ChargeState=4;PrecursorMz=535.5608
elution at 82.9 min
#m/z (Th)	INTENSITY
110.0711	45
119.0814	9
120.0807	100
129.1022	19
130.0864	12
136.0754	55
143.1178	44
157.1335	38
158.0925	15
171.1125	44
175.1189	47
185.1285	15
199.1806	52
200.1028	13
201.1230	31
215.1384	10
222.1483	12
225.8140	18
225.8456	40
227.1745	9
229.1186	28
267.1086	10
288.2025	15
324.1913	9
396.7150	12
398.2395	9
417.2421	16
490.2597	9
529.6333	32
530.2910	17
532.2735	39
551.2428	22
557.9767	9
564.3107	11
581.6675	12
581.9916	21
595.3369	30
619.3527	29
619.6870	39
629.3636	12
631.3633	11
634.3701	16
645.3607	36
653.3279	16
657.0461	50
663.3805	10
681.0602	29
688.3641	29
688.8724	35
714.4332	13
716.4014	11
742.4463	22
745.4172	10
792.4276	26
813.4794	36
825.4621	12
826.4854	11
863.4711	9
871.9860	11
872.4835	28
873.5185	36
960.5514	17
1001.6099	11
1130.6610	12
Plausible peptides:
  VAILAQLYHEKPLVFLER: high, 99%
Molecular formula: C102H163N25O25 | Precursor mass error: -5.2 ppm | Explained intensity: 53% | Backbone bonds with an ion: 12 of 17 | Protein match: Coiled-coil domain-containing protein 97 (CCDC97, Q96F63) | Position in protein: 93-110 | Residues the ladder does not order: V1-A2, Q6-Y8, P12-L13, L16-E17
Interpreted peaks:
ion	m/z
imm. H	110.0711
imm. F	120.0807
imm. Y	136.0754
a2	143.1178
int. AI-28	157.1335
y1-17	158.0925
b2	171.1125
y1	175.1189
int. AI	185.1285
int. IL-28	199.1806
int. AQ	200.1028
int. IL	227.1745
int. HE	267.1086
y3	417.2421
y13^3+	557.9767
y4	564.3107
y14^3+	581.6675
y15^3+	619.3527
y15^3+ 13C	619.6870
y10^2+	634.3701
y5-18	645.3607
y16^3+	657.0461
y5	663.3805
y14-17^2+	863.4711
y14^2+	871.9860
y7	873.5185
y8	1001.6099
y9	1130.6610

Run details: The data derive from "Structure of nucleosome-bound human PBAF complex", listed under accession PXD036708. The sample was prepared from Homo sapiens. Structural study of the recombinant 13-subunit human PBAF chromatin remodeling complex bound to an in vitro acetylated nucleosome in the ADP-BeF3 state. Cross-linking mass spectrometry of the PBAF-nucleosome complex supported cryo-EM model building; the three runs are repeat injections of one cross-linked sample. Conditions of this sample: strain: Expi293F; material: purified recombinant PBAF complex bound to acetylated nucleosome; treatment: DSS cross-linking with ADP-BeF3. The digestion used trypsin. MS2 spectra: HCD, acquired on Q Exactive.